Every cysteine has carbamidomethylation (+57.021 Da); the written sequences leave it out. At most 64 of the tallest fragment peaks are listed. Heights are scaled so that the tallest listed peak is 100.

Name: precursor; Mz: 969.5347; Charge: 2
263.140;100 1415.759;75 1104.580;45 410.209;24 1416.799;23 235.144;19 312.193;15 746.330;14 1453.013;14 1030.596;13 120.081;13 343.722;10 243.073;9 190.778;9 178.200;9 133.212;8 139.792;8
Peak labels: 1104.580 -> y9, 1415.759 -> y12, 263.140 -> b2, 410.209 -> b3, 235.144 -> a2, 312.193 -> internal-PIT, 746.330 -> internal-PEYVEQ, 120.081 -> imm. F
Best hit: VYFLPITPEYVEQVIK (0.90)
Modifications: none
Calculated monoisotopic mass: 1937.0550 Da
Error: -0.1 ppm
Share of listed intensity explained: 75%
Bonds covered: 4 of 15
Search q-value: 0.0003
Precursor neutral mass: 1937.055 Da
Order not fixed by the main ion series: V1-Y2, P5-T7, P8-K16

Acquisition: The study covers Spodoptera frugiperda and Trichoplusia ni. Sample conditions: strain: High Five; material: cells; extract: tryptic peptides, high pH reversed-phase prefractionated; method: MaxQuant Andromeda peak list, HCD FTMS. Proteins were subjected to digestion with trypsin. The peak lists were processed by MaxQuant, which moves fragments of known charge to their 1+ m/z.